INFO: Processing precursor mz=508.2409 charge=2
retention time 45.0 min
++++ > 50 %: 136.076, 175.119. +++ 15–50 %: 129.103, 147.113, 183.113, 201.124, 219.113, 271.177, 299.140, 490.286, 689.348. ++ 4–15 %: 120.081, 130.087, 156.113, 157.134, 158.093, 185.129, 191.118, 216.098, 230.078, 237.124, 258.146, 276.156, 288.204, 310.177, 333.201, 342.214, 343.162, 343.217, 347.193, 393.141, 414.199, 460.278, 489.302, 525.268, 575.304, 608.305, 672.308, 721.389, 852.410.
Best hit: YYNDLAEK 99%
Chemical formula: C46H66N10O16 | Error: +1.4 ppm | Share of listed intensity explained: 41% | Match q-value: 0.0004 | Order not shown by the fragments: none
Fragment ions:
147.113 → y1
276.156 → y2
347.193 → y3
460.278 → y4
575.304 → y5
689.348 → y6
852.410 → y7
129.103 → y1-H2O
130.087 → y1-NH3
258.146 → y2-H2O
299.140 → a2
343.162 → int NDL
393.141 → int YND
414.199 → int NDLA
136.076 → immonium Y

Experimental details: Sample: Fusobacterium nucleatum subsp. nucleatum ATCC 23726. Conditions of this sample: strain: ATCC 23726; material: cells; genome: NZ_CP028109.1. Cleavage enzyme: trypsin. Mass spectrometer Orbitrap Fusion, fragmentation HCD.